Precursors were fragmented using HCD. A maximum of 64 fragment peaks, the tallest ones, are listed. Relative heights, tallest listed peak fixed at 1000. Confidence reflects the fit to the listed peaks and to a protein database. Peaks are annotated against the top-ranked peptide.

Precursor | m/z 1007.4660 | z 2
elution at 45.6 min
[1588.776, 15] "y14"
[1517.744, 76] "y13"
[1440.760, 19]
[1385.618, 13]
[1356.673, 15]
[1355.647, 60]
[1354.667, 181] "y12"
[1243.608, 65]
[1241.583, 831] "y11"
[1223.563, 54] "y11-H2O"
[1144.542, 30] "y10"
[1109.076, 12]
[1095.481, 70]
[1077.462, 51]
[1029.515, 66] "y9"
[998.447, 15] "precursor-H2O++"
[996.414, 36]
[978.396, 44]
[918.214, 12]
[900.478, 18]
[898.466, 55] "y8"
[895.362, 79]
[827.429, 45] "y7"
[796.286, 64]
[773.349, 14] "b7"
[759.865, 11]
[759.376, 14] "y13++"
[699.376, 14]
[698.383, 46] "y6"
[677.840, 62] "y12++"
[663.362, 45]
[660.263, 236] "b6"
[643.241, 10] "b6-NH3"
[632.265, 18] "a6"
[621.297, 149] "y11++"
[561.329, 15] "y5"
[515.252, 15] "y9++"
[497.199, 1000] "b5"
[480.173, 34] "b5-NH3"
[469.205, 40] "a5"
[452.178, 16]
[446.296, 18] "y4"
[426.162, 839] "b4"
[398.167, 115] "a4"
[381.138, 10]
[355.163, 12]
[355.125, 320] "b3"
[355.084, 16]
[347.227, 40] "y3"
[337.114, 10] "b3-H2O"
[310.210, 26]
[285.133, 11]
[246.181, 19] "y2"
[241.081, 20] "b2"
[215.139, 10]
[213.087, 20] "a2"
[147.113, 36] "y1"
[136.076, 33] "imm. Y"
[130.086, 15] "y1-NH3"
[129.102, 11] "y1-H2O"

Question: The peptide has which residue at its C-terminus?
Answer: K, lysine.

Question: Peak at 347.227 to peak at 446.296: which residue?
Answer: Spacing 99.069 -> valine (V), residue mass 99.068.

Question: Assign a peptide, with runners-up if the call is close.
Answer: [Gln->pyro-Glu]-QENAAYLPDMAEHDVTVK
Probability correct: 0.99

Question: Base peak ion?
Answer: m/z 497.199 corresponds to b5, i.e. the first 5 residues (QENAA), charge 1+.